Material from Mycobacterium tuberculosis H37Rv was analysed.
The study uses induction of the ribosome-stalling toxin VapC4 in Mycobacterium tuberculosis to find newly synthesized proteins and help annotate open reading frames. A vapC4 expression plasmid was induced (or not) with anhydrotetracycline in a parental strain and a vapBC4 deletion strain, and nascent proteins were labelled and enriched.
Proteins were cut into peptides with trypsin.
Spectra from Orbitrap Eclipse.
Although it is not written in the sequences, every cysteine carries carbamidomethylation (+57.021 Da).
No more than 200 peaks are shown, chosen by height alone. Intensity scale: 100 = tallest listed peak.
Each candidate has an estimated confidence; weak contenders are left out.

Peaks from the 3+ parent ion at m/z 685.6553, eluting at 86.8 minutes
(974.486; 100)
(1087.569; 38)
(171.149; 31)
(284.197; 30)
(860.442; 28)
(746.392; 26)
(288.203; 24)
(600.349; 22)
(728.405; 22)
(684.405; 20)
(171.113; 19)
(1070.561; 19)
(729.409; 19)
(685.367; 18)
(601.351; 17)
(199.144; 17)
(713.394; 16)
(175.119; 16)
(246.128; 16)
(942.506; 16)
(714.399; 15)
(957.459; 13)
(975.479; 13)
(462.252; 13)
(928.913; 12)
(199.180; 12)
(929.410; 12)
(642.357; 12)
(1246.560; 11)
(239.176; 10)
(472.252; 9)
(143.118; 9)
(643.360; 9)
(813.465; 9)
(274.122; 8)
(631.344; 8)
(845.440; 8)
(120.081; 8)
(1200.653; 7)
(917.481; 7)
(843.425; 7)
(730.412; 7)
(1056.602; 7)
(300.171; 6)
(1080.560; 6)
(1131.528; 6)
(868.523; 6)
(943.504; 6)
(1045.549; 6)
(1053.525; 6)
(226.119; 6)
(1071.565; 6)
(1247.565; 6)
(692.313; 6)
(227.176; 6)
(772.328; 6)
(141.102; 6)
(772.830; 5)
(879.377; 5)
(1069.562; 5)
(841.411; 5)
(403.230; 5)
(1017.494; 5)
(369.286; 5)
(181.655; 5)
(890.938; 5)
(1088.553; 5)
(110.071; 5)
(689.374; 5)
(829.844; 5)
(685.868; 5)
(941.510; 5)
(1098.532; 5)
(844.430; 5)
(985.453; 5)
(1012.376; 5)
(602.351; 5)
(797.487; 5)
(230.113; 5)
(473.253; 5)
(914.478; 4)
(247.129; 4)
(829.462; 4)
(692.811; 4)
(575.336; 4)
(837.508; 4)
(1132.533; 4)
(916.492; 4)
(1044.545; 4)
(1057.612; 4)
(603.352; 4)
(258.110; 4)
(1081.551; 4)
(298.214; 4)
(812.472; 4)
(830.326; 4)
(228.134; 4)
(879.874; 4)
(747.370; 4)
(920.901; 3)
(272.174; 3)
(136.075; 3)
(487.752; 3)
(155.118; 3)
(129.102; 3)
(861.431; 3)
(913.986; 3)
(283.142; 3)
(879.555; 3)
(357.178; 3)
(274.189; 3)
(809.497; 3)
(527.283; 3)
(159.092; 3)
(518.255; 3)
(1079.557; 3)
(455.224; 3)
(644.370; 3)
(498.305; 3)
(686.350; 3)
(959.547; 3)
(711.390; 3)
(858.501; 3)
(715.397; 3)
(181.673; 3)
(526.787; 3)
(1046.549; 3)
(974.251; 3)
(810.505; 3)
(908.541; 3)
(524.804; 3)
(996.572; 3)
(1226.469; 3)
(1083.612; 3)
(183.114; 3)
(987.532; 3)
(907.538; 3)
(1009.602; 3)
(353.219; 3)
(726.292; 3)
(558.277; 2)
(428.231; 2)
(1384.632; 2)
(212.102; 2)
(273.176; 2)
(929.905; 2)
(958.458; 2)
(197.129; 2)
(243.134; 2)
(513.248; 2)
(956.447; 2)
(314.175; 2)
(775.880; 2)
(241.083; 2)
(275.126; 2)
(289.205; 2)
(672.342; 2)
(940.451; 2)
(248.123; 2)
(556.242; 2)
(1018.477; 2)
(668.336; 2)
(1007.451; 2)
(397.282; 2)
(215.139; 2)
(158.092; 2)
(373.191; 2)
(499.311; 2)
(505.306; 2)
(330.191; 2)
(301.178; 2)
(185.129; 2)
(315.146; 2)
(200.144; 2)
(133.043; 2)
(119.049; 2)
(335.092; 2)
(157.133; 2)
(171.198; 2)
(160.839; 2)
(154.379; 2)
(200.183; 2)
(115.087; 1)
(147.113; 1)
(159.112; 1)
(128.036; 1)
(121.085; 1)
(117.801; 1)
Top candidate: VVVVDCHDNGDVDLDDLR
Probability: 0.99
Elemental formula: C84H135N25O33S
Theoretical neutral mass: 2053.9375 Da
Error: +3.2 ppm
Share of listed intensity explained: 19%
Backbone bonds with an ion: 14 of 17
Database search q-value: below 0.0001
Fragment assignments: [(175.119, "y1"), (288.203, "y2"), (403.230, "y3"), (518.255, "y4"), (631.344, "y5"), (845.440, "y7"), (1017.494, "y9"), (1131.528, "y10"), (1246.560, "y11"), (692.313, "y12 2+"), (772.328, "y13 2+"), (829.844, "y14 2+"), (879.377, "y15 2+"), (928.913, "y16 2+"), (199.144, "b2"), (298.214, "b3"), (397.282, "b4"), (672.342, "b6"), (158.092, "y1-NH3"), (171.149, "a2"), (369.286, "a4"), (110.071, "imm H"), (133.043, "imm C(cam)"), (289.205, "y2 M+1"), (692.811, "y12 2+ M+1"), (772.830, "y13 2+ M+1"), (879.874, "y15 2+ M+1"), (929.410, "y16 2+ M+1"), (929.905, "y16 2+ M+2"), (1132.533, "y10 M+1"), (1247.565, "y11 M+1")]
Another precursor seems to contribute: LLDRLPQATGASTQPQLSR (3+, m/z 684.71): b2 227.176, b4 498.305, y5 600.349, y6 728.405, y7 829.462, b8 907.538, y8 916.492, y9 987.532, y10 1044.545